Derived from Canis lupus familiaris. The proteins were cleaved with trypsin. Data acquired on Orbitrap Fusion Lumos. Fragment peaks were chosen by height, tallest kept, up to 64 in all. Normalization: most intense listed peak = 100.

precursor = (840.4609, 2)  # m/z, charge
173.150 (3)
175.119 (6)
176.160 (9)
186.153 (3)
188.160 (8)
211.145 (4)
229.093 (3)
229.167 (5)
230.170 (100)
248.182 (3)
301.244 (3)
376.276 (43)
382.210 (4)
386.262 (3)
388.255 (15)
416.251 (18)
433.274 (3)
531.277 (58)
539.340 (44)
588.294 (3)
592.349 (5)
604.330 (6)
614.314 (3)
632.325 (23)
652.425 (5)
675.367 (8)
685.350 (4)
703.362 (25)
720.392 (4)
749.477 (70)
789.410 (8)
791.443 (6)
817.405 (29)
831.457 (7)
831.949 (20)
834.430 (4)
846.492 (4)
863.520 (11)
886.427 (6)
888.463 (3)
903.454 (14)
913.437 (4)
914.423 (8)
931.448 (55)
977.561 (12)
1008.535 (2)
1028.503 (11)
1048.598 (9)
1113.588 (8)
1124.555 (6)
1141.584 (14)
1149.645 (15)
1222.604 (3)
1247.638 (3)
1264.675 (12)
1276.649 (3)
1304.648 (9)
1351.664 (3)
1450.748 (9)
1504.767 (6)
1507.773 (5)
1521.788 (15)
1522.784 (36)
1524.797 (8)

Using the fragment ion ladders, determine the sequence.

The precursor, m/z 840.4609 with charge state 2+, has neutral mass 1678.907 Da.

y ladder as read from the C-terminus, with water plus a proton (19.018) as the base:
y1 376.276: +357.258 = K(+229.16)
y2 539.340: +163.064 = Y
y3 652.425: +113.085 = L/I
y4 749.477: +97.052 = P
y5 863.520: +114.043 = N
y6 977.561: +114.041 = N
y7 1048.598: +71.037 = A
y8 1149.645: +101.047 = T
y9 1264.675: +115.030 = D
Beyond the last y ion, up to the whole peptide (MH+): 415.24 = W with the terminal +229.16

b series, read from the N-terminus, beginning at a proton (1.007):
b1 416.251: +415.244 = W with the terminal +229.16
b2 531.277: +115.026 = D
b3 632.325: +101.048 = T
b4 703.362: +71.037 = A
b5 817.405: +114.043 = N
b6 931.448: +114.043 = N
b7 1028.503: +97.055 = P
b8 1141.584: +113.081 = L/I
b9 1304.648: +163.064 = Y
From the final b ion to the full peptide (MH+, water subtracted): 357.26 = K(+229.16)

The matched peptide reads [TMT6plex]-WDTANNPLYK[TMT6plex] and has a calculated mass of 1678.908 Da. The mass differences alone cannot distinguish L from I.

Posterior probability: 0.99
Peak identities: 376.276 [y1], 539.340 [y2], 652.425 [y3], 749.477 [y4], 863.520 [y5], 977.561 [y6], 1048.598 [y7], 1149.645 [y8], 1264.675 [y9], 416.251 [b1], 531.277 [b2], 632.325 [b3], 703.362 [b4], 817.405 [b5], 931.448 [b6], 1028.503 [b7], 1141.584 [b8], 1304.648 [b9], 846.492 [y5-NH3], 1247.638 [y9-NH3], 614.314 [b3-H2O], 685.350 [b4-H2O], 913.437 [b6-H2O], 914.423 [b6-NH3], 1124.555 [b8-NH3], 388.255 [a1], 604.330 [a3], 675.367 [a4], 789.410 [a5], 903.454 [a6], 1113.588 [a8], 1276.649 [a9], 831.457 [parent-H2O^2+], 831.949 [parent-NH3^2+], 211.145 [int. PL], 229.093 [int. NN], 230.170 [tag ion]